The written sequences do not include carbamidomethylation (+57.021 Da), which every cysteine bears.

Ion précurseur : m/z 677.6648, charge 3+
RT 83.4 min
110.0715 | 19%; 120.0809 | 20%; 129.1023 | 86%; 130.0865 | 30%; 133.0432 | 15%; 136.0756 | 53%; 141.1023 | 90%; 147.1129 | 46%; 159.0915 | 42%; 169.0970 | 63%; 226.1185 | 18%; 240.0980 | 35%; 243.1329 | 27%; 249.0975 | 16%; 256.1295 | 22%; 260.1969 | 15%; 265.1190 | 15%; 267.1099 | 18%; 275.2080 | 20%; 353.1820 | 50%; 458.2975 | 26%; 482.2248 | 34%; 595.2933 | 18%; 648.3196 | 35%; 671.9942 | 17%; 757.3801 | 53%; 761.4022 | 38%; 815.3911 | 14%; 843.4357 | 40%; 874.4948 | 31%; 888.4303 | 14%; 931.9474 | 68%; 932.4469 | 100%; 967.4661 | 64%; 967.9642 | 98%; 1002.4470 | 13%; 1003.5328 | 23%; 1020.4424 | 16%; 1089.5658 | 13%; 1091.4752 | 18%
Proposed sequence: PASFDAREQWPQCPTIK [almost certain, 99%]
Modifications: only the fixed ones
Monoisotopic mass: 2029.9680 Da
Precursor error: +2.3 ppm
Matched intensity: 65%
Bonds covered: 8 of 16
Species: Homo sapiens
Precursor neutral mass: 2029.973 Da
Order taken from the database: F4-D5, A6-W10, P11-C13, P14-T15
Peak annotations:
mz,ion
120.0809,F immonium
129.1023,y1-H2O
130.0865,y1-NH3
133.0432,C(cam) immonium
141.1023,a2
147.1129,y1
159.0915,W immonium
169.0970,b2
226.1185,int(PQ)
256.1295,b3
260.1969,y2
458.2975,y4
671.9942,parent-NH3(3+)
757.3801,y12(2+)
843.4357,y7
888.4303,y14(2+)
931.9474,y15(2+)
932.4469,y15(2+) M+1
967.4661,y16(2+)
967.9642,y16(2+) M+1

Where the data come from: Species sampled: Homo sapiens. Conditions of this sample: method: Q Exactive, LC-MS/MS. Ions fragmented via HCD.